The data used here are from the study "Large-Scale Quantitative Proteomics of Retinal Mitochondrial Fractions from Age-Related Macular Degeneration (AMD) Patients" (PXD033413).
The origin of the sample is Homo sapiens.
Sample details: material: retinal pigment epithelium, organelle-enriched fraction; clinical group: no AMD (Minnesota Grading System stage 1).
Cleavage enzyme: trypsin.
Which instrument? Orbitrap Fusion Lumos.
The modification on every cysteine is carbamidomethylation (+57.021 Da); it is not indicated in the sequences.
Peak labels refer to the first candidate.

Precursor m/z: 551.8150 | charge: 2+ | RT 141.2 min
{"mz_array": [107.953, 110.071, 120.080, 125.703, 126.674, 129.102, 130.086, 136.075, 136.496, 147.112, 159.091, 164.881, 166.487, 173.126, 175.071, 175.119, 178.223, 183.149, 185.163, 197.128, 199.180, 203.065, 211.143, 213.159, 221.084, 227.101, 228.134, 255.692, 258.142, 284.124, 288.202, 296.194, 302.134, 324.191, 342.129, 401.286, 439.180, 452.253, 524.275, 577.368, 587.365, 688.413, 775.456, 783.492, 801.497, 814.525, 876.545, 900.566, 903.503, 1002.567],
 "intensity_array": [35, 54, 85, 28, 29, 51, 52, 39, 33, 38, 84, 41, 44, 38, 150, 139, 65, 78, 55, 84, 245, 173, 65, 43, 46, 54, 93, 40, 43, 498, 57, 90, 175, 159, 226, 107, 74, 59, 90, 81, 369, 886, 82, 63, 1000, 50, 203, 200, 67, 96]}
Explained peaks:
175.119	y1+
288.202	y2+
401.286	y3+
587.365	y4+
688.413	y5+
801.497	y6+
900.566	y7+
203.065	b2+
302.134	b3+
783.492	y6-H2O+
284.124	b3-H2O+
175.071	a2+
185.163	int. VL-CO
213.159	int. VL
159.091	W immonium
Interpretation: DSVLTWLLR
Confidence: 99%
Alternative assignments: none found
Modifications: none; Precursor error: -2.5 ppm; Share of listed intensity explained: 60%; Backbone bonds with an ion: 7 of 8; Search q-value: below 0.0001